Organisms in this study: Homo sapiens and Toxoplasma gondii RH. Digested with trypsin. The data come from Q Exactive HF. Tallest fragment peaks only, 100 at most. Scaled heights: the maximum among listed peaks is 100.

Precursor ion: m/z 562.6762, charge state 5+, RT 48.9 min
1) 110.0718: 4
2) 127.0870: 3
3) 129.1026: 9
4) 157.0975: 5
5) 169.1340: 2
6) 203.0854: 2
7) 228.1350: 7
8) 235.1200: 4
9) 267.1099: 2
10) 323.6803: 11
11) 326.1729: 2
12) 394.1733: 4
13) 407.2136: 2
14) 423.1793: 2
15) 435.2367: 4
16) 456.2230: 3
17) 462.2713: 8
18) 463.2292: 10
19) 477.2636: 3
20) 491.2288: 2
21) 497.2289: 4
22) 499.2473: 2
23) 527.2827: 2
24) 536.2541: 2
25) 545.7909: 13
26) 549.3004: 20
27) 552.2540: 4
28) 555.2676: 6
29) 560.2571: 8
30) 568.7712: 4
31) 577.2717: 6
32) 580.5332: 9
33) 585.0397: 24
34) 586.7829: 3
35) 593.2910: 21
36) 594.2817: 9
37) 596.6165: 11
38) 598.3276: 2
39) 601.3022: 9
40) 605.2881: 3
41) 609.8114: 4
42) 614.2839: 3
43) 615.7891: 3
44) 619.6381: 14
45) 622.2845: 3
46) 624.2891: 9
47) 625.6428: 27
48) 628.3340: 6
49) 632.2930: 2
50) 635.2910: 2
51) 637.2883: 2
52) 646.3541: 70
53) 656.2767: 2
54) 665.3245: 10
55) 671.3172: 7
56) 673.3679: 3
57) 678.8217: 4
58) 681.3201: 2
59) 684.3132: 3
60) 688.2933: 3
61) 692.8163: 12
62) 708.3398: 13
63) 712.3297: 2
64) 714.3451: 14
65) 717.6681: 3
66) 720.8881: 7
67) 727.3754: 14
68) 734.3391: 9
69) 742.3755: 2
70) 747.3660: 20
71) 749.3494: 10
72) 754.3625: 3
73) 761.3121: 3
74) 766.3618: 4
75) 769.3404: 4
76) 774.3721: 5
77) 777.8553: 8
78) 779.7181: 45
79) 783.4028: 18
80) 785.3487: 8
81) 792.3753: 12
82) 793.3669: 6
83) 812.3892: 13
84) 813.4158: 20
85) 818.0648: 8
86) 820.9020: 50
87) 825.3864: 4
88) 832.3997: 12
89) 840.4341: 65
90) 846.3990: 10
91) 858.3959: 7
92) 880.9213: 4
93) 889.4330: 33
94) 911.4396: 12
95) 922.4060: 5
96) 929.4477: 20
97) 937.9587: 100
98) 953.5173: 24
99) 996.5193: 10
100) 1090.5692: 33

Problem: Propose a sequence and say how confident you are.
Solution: GVAMNPVEHPHGGGNHQHIGHPSTVSR, 99%

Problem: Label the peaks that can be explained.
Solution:
y4+	462.2713
y5+	549.3004
y6+	646.3541
y6++	323.6803
y7+	783.4028
y8+	840.4341
y9+	953.5173
y9++	477.2636
y10+	1090.5692
y10++	545.7909
y16++	820.9020
y17++	889.4330
y17+++	593.2910
y18++	937.9587
y18+++	625.6428
y20+++	714.3451
y21+++	747.3660
y22+++	779.7181
b2+	157.0975
b3+	228.1350
b22+++	754.3625
y6-H2O+	628.3340
y11-NH3++	601.3022
y16-NH3++	812.3892
y17-NH3++	880.9213
y18-NH3++	929.4477
b6-H2O+	552.2540
a2+	129.1026
int. AM	203.0854
int. HP	235.1200
int. EH	267.1099
int. PVE	326.1729
int. PVEH	463.2292
imm H	110.0718

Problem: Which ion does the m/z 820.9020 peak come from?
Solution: m/z 820.9020 represents y16++, namely the last 16 residues (GGGNHQHIGHPSTVSR), charge 2+.

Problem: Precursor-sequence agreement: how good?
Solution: The error is +2.5 ppm, given a calculated m/z of 562.6748.